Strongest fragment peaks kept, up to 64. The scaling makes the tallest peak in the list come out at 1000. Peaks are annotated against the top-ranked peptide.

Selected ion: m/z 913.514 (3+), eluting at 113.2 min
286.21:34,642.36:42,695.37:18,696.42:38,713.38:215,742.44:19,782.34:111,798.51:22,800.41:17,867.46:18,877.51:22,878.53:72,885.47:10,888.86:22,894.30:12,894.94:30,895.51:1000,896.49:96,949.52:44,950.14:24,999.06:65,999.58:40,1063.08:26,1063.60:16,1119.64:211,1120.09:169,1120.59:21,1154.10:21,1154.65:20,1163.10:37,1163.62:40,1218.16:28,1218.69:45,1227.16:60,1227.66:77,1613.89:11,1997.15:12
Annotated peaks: 286.21 is y(3) | 742.44 is y(7) | 1613.89 is b(13) | 949.52 is b(16)(2+) | 1997.15 is b(17) | 999.06 is b(17)(2+) | 1063.08 is b(18)(2+) | 1119.64 is b(19)(2+) | 1163.62 is b(20)(2+) | 1227.66 is b(21)(2+) | 782.34 is b(5)-17 | 798.51 is b(13)-18(2+) | 1154.10 is b(20)-18(2+) | 1218.16 is b(21)-18(2+)
ID: (tmtpro)-QGPVLTAVLDDTVGNLVQISQPIG (confidence 0.60)

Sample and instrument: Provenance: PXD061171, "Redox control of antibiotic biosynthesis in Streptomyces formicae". Organism: Streptomyces formicae. The sample: material: whole-cell biomass; medium: SFM agar; time: 5 days growth. The peptides result from digestion with trypsin. MS2 spectra: CID, acquired on Orbitrap Eclipse. Fragment masses are of low resolution, good to about 0.5 m/z.